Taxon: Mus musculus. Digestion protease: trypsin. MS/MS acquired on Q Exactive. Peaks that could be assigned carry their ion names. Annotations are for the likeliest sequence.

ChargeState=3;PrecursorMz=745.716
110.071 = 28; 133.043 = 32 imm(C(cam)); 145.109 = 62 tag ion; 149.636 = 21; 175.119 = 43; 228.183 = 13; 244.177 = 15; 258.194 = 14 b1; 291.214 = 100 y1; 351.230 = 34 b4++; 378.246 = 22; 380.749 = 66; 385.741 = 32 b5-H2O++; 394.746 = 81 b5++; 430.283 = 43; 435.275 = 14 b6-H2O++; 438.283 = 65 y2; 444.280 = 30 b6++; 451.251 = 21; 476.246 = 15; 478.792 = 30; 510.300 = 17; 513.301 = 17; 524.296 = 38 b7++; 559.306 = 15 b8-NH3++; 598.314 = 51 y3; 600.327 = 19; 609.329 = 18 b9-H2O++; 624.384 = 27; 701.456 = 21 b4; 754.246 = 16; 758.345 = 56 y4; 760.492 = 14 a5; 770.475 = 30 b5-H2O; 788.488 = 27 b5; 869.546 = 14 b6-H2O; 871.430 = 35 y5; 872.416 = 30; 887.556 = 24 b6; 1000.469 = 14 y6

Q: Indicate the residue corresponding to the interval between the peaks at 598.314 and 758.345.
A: The peaks are 160.031 apart, matching cysteine (C) with carbamidomethylation with residue mass 160.031.

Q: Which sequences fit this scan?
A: [iTRAQ4plex]-LK[iTRAQ4plex]GNSVC[Carbamidomethyl]STELC[Carbamidomethyl]C[Carbamidomethyl]FK[iTRAQ4plex]
Confidence: confident

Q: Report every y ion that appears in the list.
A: y1, y2, y3, y4, y5 and y6.

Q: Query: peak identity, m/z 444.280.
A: The annotation at m/z 444.280 is b6++, which stands for the first 6 residues (LKGNSV), charge 2+.